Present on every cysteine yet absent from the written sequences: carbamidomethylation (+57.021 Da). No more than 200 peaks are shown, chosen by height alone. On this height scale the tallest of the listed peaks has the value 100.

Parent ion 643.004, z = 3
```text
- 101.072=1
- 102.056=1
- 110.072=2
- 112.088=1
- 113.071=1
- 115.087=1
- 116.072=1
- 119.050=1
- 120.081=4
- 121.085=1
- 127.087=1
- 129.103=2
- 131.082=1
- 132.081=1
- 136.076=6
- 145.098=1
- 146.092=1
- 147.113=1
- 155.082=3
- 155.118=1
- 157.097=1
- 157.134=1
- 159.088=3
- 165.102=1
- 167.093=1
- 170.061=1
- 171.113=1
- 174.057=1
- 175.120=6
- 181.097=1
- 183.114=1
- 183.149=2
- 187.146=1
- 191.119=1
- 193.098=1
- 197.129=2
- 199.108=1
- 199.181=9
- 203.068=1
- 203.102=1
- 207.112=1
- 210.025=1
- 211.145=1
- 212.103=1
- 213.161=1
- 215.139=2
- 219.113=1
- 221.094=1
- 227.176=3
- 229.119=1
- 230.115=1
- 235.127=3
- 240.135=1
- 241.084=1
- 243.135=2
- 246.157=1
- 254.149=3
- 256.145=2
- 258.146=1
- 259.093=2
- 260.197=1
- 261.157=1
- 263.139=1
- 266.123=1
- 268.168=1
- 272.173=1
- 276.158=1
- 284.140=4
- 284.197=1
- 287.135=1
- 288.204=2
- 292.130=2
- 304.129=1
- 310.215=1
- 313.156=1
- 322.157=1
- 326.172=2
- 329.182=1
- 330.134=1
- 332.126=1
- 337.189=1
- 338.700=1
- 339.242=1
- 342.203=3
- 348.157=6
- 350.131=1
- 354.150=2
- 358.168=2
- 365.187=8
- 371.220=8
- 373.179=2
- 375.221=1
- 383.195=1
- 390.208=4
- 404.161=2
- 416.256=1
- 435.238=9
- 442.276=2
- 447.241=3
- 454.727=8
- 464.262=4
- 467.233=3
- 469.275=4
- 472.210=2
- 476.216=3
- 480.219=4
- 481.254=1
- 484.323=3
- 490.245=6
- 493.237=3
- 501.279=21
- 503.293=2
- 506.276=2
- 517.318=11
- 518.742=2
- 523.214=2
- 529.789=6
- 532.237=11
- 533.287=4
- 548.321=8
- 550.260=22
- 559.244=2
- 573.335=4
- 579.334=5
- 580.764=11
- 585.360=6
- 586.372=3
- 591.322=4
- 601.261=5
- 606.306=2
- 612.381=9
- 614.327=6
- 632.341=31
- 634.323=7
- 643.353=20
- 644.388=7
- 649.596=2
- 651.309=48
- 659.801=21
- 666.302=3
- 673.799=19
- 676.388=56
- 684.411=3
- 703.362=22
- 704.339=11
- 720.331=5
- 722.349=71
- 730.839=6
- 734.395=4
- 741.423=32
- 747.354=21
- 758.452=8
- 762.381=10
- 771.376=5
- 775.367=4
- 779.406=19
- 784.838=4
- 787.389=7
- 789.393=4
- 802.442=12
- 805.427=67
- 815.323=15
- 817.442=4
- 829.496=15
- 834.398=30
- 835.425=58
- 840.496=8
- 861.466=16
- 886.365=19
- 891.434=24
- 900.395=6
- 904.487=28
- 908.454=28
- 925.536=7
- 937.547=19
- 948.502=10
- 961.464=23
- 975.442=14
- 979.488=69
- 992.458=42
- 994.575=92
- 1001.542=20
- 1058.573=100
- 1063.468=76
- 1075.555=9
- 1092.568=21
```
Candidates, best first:
* QHVVSVEEALLATGQW(+31.99)K	0.75
Neutral mass: 1925.990 Da
Peak identities: y6 (722.349); b9 (979.488); y7 (835.425); y5 (651.309); b6-H2O (632.341); b8 (908.454); b8-NH3 (891.434); b9-H2O (961.464); y4 (550.260); y9-H2O++ (501.279); b10 (1092.568); y9-H2O (1001.542); b7 (779.406); y6-H2O (704.339); y8 (948.502); b7-NH3 (762.381); b10-NH3 (1075.555); b8++ (454.727); b3 (365.187); y2-NH3 (348.157); b9++ (490.245); b5-H2O (533.287); b7++ (390.208); b4 (464.262); y3 (493.237); b4-NH3 (447.241); y3-NH3 (476.216); y1-H2O (129.103); H immonium (110.072); b2 (266.123); y1 (147.113); internal TGQ (287.135); E immonium (102.056); internal ATG-H2O (212.103); a1 (101.072); internal ATG (230.115)

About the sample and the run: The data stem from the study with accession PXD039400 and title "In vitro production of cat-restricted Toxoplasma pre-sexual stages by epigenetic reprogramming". Species in the dataset: Homo sapiens and Toxoplasma gondii RH. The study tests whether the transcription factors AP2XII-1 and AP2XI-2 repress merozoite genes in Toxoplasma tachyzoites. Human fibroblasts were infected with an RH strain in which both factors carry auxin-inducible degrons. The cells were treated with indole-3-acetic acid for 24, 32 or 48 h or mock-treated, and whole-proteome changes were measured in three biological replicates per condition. Sample conditions: strain: RH AP2XII-1 mAID / AP2XI-2 mAID; material: infected human foreskin fibroblast cells; genotype: AP2XII-1 and AP2XI-2 conditional double knockdown (auxin-inducible degron); treatment: indole-3-acetic acid (AP2 depletion); time: 48 h; medium: DMEM with 10% fetal bovine serum. Proteins were proteolysed with trypsin. Instrument: Q Exactive HF.